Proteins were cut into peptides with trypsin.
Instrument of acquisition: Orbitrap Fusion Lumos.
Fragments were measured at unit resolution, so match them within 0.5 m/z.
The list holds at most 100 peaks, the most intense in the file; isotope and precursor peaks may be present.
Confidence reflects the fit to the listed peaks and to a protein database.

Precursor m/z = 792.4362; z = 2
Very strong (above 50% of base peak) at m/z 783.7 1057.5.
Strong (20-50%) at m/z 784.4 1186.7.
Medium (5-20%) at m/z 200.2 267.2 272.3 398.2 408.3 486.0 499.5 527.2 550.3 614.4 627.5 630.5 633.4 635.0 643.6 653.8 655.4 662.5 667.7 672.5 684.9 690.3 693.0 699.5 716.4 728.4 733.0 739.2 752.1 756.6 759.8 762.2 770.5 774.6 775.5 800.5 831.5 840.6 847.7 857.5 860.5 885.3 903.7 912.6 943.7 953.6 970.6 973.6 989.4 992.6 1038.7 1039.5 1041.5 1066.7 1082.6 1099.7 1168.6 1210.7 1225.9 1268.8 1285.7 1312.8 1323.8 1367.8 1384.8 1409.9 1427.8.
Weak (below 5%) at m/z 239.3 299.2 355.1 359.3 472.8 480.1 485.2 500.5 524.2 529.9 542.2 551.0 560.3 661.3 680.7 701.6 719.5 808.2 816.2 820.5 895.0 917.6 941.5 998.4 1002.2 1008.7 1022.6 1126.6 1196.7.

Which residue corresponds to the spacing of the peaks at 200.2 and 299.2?
The distance between the peaks is 99.0, which fits the residue mass of valine (V), 99.1.

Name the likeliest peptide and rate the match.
{"AQVGEELGKPFRPR": "99%"}

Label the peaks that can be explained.
272.3 is y2; 672.5 is y5; 800.5 is y6; 857.5 is y7; 970.6 is y8; 486.0 is y8++; 1099.7 is y9; 550.3 is y9++; 1285.7 is y11; 643.6 is y11++; 1384.8 is y12; 693.0 is y12++; 200.2 is b2; 299.2 is b3; 485.2 is b5; 614.4 is b6; 784.4 is b8; 912.6 is b9; 1312.8 is b12; 1409.9 is b13; 655.4 is y5-NH3; 840.6 is y7-NH3; 953.6 is y8-NH3; 1082.6 is y9-NH3; 1210.7 is y10-H2O; 1268.8 is y11-NH3; 1367.8 is y12-NH3; 992.6 is b10-NH3; 783.7 is parent-H2O++

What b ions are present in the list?
b2, b3, b5, b6, b8, b9, b12 and b13.

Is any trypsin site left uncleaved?
No.

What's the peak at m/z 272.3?
The peak at m/z 272.3 comes from y2, that is, the last 2 residues (PR), charge 1+.

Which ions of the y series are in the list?
y2, y5, y6, y7, y8, y9, y11 and y12.